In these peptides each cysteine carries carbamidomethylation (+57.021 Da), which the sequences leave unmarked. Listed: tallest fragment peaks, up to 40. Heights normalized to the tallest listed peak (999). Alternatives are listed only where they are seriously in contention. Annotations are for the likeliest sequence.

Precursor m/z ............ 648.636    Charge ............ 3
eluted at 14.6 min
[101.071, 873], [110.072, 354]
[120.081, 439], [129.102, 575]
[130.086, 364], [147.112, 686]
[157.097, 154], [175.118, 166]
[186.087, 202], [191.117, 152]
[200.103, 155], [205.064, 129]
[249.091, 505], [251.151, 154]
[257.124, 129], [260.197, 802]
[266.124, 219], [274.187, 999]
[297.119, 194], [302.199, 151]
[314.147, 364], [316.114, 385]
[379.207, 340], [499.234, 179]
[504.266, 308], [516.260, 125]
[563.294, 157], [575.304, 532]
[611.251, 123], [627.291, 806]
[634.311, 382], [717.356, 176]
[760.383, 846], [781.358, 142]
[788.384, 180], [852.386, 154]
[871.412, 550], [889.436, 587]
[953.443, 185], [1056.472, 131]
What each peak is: 147.11 -> y1 +K; 260.20 -> y2 +I; 504.27 -> y4 +ED; 575.30 -> y5 +A; 760.38 -> y7 +GQ; 249.09 -> b2 +TM(ox); 499.23 -> b4 +IH; 627.29 -> b5 +Q; 314.15 -> b5 2+; 129.10 -> y1-H2O; 130.09 -> y1-NH3; 871.41 -> y8-NH3; 563.29 -> b5-CH4SO; 186.09 -> int. QG; 200.10 -> int. AQ; 205.06 -> int. M(ox)G; 251.15 -> int. IH; 257.12 -> int. GAQ; 266.12 -> int. HQ; 316.11 -> int. AED; 379.21 -> int. IHQ; 101.07 -> Q immonium; 110.07 -> H immonium
Match: TM(ox)IHQPM(ox)GGAQGQAEDIK
Certainty: very strong
Chemical formula: C79H130N24O29S2
Theoretical neutral mass: 1942.8877 Da
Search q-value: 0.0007
Organism: Phaeodactylum tricornutum
Neutral mass: 1942.886 Da
Residues the ladder does not order: T1-M2, I3-H4, P6-Q11, G12-Q13, E15-D16

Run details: The sample under study is from Phaeodactylum tricornutum. Proteolysis: trypsin. Spectra were recorded on Q Exactive HF using HCD fragmentation.